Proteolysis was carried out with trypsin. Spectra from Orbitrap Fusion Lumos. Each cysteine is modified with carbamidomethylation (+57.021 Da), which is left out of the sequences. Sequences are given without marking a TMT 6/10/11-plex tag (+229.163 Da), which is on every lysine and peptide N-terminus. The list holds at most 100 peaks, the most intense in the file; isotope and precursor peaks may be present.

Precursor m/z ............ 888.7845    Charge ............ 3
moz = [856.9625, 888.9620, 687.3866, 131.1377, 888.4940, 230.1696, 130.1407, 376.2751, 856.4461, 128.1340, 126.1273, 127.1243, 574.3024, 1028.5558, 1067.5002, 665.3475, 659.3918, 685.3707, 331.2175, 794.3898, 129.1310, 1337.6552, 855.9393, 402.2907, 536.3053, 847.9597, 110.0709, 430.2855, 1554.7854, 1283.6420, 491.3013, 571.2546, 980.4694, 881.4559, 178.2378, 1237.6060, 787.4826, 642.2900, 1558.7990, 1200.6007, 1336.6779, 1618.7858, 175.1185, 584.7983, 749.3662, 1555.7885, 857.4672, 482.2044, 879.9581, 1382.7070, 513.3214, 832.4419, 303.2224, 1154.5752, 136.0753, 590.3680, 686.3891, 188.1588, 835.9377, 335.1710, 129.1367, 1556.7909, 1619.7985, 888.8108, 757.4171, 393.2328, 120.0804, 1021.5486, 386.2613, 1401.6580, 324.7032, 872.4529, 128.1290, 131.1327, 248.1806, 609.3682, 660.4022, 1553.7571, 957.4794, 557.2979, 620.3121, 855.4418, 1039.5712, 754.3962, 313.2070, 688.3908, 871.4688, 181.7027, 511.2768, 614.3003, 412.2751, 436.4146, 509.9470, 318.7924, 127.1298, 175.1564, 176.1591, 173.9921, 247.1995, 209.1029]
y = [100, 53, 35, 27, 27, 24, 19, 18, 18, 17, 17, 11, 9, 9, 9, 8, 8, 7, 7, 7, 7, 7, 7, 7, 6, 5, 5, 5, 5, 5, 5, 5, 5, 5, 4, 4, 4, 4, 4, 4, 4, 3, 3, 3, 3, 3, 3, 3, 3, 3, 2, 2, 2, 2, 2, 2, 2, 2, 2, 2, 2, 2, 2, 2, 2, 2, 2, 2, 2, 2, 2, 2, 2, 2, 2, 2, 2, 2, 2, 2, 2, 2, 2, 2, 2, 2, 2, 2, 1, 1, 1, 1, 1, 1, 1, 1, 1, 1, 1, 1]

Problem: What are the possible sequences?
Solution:
1) ETNIPPGTM[Oxidation]AAVGLSWEECK (0.95)

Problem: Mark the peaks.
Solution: reporter = 126.1273; reporter = 127.1243; reporter = 127.1298; reporter = 128.1290; reporter = 128.1340; reporter = 129.1310; reporter = 129.1367; reporter = 130.1407; reporter = 131.1327; reporter = 131.1377; tag ion = 230.1696; a1 = 331.2175; y1 = 376.2751; y2 = 536.3053; int PPGTM[Oxidation]A = 571.2546; b3 = 574.3024; a4 = 659.3918; y3 = 665.3475; b4 = 687.3866; b4 13C = 688.3908; y4 = 794.3898; y5 = 980.4694; b8-H2O = 1021.5486; y6 = 1067.5002; y8 = 1237.6060; y9 = 1336.6779

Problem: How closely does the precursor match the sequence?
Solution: We calculate m/z 888.7853, so the error is -0.9 ppm.

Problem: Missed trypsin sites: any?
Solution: No site was missed.